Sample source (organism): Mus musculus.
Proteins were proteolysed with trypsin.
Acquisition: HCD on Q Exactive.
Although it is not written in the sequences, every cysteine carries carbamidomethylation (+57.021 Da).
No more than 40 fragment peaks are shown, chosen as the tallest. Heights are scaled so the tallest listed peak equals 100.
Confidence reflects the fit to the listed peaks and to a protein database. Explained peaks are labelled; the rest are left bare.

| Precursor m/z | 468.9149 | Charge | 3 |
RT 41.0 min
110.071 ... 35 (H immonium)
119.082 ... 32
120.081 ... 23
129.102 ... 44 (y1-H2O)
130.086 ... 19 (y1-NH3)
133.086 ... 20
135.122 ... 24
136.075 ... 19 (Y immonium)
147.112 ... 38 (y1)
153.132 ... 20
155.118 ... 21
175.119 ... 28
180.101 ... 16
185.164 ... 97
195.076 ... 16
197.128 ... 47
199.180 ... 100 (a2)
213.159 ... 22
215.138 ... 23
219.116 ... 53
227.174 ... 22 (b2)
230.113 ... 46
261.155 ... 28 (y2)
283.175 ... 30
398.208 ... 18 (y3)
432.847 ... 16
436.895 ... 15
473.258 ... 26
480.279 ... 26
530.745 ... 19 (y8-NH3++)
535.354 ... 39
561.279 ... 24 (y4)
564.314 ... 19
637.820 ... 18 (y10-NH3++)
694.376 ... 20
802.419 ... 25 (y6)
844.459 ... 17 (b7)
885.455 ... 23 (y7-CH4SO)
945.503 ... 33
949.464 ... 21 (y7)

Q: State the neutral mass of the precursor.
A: Result 1403.723 Da; calc: (m/z − 1.00728) × 3.

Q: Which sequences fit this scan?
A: IITQM[Oxidation]LQYHNK
Posterior probability: 99%